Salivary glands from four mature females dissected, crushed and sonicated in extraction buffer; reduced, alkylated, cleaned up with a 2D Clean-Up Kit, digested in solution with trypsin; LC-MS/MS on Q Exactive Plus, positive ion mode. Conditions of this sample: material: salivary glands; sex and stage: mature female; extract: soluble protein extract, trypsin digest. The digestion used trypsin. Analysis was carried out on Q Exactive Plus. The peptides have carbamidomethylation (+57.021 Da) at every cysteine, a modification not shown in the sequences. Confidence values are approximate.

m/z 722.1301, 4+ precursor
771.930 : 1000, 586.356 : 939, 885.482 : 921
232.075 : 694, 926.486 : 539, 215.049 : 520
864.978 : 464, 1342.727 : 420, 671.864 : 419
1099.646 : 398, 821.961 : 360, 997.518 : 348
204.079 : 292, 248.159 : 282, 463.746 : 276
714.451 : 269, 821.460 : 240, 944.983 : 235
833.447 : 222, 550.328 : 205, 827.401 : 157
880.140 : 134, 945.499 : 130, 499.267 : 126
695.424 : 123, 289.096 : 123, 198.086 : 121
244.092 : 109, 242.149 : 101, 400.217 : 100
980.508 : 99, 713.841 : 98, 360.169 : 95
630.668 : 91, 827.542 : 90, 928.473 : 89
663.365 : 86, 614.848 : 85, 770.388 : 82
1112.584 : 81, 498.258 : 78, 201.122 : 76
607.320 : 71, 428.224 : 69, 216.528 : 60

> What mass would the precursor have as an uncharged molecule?
2884.491 Da, the result of (m/z minus 1.00728) times 4.

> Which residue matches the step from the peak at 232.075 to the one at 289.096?
The observed gap, 57.021, agrees with the residue mass of glycine (G), 57.021.

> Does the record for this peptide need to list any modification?
None.

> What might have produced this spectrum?
ACGVSRPVVACSVTVNEGSQLKPQITK, very high, 99%

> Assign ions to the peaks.
201.122 is internal-VT | 204.079 is a_2 | 232.075 is b_2 | 242.149 is internal-QL | 244.092 is internal-NE | 248.159 is y_2 | 289.096 is b_3 | 463.746 is b_9^2 | 499.267 is b_10^2 | 550.328 is y_10^2 | 586.356 is y_5 | 614.848 is y_11^2 | 663.365 is y_12-NH3^2 | 671.864 is y_12^2 | 713.841 is b_14-H2O^2 | 714.451 is y_6 | 771.930 is y_14^2 | 821.460 is y_15^2 | 821.961 is y_15^2+i | 827.542 is y_7 | 833.447 is y_23^3 | 864.978 is y_16^2 | 885.482 is y_25^3 | 926.486 is b_9 | 944.983 is y_17^2 | 980.508 is y_18^2 | 997.518 is b_10 | 1099.646 is y_10 | 1342.727 is y_12

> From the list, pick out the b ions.
b2, b3, b9 and b10.

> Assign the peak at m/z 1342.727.
At m/z 1342.727: y_12, corresponding to the last 12 residues (NEGSQLKPQITK), charge 1+.

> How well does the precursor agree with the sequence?
theoretical_mz=722.1298; error=+0.5 ppm.